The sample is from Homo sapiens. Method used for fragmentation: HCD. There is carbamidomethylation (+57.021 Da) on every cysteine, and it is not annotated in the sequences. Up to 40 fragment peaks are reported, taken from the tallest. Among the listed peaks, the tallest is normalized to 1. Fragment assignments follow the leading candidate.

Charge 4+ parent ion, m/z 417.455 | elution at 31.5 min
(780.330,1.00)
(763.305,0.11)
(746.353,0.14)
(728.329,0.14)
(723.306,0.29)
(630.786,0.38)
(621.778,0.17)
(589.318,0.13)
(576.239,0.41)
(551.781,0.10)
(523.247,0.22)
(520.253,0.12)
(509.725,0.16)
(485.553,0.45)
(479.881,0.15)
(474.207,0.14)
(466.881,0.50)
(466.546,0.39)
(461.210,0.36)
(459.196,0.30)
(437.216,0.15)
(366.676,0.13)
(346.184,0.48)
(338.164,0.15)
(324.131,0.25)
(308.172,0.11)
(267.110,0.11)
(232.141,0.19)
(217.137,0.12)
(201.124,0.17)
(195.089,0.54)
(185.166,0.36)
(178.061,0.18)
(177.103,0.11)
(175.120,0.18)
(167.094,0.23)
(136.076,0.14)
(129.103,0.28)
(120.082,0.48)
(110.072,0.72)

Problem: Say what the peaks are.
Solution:
175.120,y1
232.141,y2
346.184,y3
461.210,y4
576.239,y5
723.306,y6
780.330,y7
459.196,y8^2+
509.725,y9^2+
630.786,y11^2+
466.546,y12^3+
485.553,y13^3+
523.247,y14^3+
763.305,y7-NH3
621.778,y11-H2O^2+
185.166,a2
167.094,internal-GH-CO
195.089,internal-GH
267.110,internal-HE
308.172,internal-IGH
324.131,internal-GHE
437.216,internal-IGHE
110.072,Imm-H
120.082,Imm-F
466.881,y12^3+ M+1

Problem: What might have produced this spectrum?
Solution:
1) VIGHEITHGFDDNGR	almost certain